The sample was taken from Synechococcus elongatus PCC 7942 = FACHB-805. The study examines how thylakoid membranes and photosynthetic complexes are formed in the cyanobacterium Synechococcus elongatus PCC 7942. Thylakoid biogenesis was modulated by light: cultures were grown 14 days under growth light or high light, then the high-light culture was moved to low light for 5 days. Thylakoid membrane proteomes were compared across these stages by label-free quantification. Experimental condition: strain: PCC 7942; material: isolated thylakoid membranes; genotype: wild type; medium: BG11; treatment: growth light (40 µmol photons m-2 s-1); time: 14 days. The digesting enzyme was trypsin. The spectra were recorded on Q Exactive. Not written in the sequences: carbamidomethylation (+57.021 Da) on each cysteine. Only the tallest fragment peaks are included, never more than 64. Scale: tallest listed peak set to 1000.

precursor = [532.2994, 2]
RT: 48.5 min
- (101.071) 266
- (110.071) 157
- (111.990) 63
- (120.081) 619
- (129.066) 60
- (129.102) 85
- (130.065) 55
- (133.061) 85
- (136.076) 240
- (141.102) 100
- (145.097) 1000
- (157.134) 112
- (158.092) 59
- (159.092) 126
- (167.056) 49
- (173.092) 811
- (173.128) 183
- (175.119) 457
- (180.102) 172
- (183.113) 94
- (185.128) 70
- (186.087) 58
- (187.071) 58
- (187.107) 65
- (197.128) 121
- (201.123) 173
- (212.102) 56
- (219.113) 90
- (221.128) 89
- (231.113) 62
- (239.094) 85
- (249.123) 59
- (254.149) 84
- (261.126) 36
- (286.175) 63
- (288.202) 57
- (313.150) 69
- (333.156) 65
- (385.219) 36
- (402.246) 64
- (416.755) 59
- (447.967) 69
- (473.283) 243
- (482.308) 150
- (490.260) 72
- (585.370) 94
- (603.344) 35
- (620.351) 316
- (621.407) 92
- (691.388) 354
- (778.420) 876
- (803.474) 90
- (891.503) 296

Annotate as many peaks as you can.
175.119 → y1 +R
288.202 → y2 +I
402.246 → y3 +N
473.283 → y4 +A
620.351 → y5 +F
691.388 → y6 +A
778.420 → y7 +S
891.503 → y8 +L
173.092 → b2 +TA
286.175 → b3 +L
158.092 → y1-NH3
385.219 → y3-NH3
145.097 → a2
157.134 → AL-CO internal
173.128 → LS-CO internal
183.113 → LS-H2O internal
185.128 → AL internal
186.087 → AN internal
201.123 → LS internal
219.113 → AF internal
333.156 → FAN internal
120.081 → imm F

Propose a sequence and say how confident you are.
TALSAFANIR
Estimated confidence: 99%

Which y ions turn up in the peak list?
y1, y2, y3, y4, y5, y6, y7 and y8.

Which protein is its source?
DNA gyrase subunit A (gyrA, Q31RN3), residues 627 to 636.

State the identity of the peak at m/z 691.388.
The peak at m/z 691.388 is assigned to y6, which represents the last 6 residues (AFANIR), charge 1+.